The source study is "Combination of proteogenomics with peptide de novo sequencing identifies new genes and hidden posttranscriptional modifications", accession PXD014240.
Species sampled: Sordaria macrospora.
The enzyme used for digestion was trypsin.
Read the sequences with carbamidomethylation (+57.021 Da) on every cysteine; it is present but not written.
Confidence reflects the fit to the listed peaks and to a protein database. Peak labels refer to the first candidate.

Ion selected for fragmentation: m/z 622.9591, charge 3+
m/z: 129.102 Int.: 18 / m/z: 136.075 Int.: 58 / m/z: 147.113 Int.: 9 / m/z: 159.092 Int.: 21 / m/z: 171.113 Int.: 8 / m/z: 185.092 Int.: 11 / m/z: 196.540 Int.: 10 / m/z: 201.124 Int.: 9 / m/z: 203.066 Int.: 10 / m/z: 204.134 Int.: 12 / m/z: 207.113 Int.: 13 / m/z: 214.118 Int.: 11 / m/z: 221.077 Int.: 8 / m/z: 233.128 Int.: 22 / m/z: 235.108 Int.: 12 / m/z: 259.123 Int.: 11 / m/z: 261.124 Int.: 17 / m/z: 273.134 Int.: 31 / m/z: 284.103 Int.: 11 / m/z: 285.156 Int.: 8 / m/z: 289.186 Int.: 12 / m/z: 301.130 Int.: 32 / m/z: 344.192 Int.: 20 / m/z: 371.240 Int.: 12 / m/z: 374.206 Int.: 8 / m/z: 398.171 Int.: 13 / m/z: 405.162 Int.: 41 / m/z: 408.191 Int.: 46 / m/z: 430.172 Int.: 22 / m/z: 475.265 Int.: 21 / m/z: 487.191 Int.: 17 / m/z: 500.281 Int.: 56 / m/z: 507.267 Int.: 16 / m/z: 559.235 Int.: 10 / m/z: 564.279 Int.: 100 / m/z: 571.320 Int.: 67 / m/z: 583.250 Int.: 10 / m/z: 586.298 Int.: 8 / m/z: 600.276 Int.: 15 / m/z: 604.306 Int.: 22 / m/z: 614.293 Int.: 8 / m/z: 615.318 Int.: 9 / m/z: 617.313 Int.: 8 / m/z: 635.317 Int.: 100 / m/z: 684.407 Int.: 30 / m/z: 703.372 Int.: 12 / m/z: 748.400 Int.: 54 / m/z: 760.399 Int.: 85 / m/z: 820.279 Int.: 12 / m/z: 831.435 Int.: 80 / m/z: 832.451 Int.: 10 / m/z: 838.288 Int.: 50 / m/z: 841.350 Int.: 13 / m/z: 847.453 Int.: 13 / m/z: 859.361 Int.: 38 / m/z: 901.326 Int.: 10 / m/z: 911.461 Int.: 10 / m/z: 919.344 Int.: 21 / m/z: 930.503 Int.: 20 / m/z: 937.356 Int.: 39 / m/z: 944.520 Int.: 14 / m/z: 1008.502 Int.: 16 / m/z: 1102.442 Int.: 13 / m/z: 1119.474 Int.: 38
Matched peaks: 147.113 = y1, 204.134 = y2, 408.191 = y4, 564.279 = y6, 635.317 = y7, 748.400 = y8, 911.461 = y9, 301.130 = b2, 430.172 = b3, 487.191 = b4, 600.276 = b5, 859.361 = b8, 1119.474 = b10, 129.102 = y1-H2O, 344.192 = y4-CH4SO, 500.281 = y6-CH4SO, 571.320 = y7-CH4SO, 684.407 = y8-CH4SO, 944.520 = y10-CH4SO, 284.103 = b2-NH3, 583.250 = b5-NH3, 841.350 = b8-H2O, 1102.442 = b10-NH3, 273.134 = a2, 171.113 = int(GL), 203.066 = int(SD), 214.118 = int(GVG), 233.128 = int(PY-CO), 261.124 = int(PY), 285.156 = int(AGVG), 374.206 = int(PYL), 136.075 = immonium Y, 159.092 = immonium W
Assignment: NWEGLGSDPYLAGVGM(+15.99)GK [99%]
Modifications: oxidation on M16 | Elemental formula: C82H123N21O27S | Calculated monoisotopic mass: 1865.8618 Da | Share of listed intensity explained: 60% | Source protein: beta-glucosidase (SMACR_03290, A0A8S9A298) | Location: 217-234 | Organism: Sordaria macrospora | Order taken from the database: N1-W2, G6-D8, G13-V14, G15-M16
Looks chimeric with: SNGSGTM(+15.99)ADVVAGVEWAAK (3+), giving 289.186 = y3, 475.265 = y4, 604.306 = y5, 760.399 = y7, 831.435 = y8, 930.503 = y9